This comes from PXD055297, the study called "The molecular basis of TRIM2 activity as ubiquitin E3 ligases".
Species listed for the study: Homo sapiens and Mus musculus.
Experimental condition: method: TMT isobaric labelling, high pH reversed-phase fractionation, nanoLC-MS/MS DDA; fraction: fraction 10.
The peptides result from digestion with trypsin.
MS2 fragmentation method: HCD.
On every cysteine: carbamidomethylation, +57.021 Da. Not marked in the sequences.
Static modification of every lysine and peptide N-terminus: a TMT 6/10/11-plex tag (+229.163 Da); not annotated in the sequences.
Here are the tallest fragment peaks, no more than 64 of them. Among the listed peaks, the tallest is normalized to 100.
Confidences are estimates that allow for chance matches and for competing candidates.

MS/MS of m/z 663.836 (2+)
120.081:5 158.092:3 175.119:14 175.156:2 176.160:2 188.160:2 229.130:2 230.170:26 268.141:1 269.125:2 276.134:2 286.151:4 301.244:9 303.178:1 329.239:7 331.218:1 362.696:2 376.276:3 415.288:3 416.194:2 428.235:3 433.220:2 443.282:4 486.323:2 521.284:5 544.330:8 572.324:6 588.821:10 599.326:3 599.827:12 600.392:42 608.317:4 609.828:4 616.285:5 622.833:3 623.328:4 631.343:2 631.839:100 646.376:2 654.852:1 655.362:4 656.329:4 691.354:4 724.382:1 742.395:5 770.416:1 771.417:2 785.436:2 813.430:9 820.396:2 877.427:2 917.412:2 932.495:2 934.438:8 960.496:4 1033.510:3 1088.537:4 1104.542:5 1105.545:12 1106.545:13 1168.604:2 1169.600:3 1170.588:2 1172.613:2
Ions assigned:
175.119	y1
303.178	y2
521.284	y4
608.317	y5
329.239	b1
443.282	b2
572.324	b3
877.427	b6
158.092	y1-NH3
286.151	y2-NH3
433.220	y3-NH3
691.354	y6-CH4SO
820.396	y7-CH4SO
934.438	y8-CH4SO
655.362	b4-CH4SO
742.395	b5-CH4SO
813.430	b6-CH4SO
960.496	b7-CH4SO
301.244	a1
415.288	a2
544.330	a3
631.839	p-CH4SO^2+
120.081	imm(F)
230.170	whole tag
Interpretation: VNEM(ox)SAFQR [confident]
Mods: oxidation on M4
Elemental formula: C53[13C]4H92N15[15N]O18S
Bonds covered: 8 of 8
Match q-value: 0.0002
Protein: Fatty acid CoA ligase Acsl3 (Acsl3, Q9CZW4)
Residues: 398-406
Species: Mus musculus
Stretches of unproven order: none